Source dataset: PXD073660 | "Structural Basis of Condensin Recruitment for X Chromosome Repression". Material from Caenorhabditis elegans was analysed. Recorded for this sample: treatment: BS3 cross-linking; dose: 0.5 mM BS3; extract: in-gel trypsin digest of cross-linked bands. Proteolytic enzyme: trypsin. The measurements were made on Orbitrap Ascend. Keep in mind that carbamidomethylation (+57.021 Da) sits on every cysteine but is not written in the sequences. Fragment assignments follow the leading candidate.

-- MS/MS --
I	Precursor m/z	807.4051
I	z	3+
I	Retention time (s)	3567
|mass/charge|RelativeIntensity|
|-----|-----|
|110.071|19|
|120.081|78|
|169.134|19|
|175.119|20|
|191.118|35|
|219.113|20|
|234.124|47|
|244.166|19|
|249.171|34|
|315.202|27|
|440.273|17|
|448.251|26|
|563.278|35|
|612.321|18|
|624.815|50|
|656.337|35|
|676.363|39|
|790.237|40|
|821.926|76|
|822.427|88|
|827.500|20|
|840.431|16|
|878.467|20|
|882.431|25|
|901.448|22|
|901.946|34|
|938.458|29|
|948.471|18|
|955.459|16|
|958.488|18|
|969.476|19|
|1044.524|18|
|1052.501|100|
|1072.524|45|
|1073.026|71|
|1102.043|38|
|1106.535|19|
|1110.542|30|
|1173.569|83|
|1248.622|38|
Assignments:
175.119	y1
440.273	y3
612.321	y5
840.431	y7
969.476	y8
1106.535	y9
821.926	y13++
1072.524	y18++
822.427	y7-H2O
249.171	a2
110.071	immonium H
120.081	immonium F
1073.026	y18++ 13C
Sequence: [Delta:H(2)C(2)]-IHGDLESYIFLHELDGDKHR [0.35]; alternatively something unlisted [0.65]
Measured neutral mass: 2419.193 Da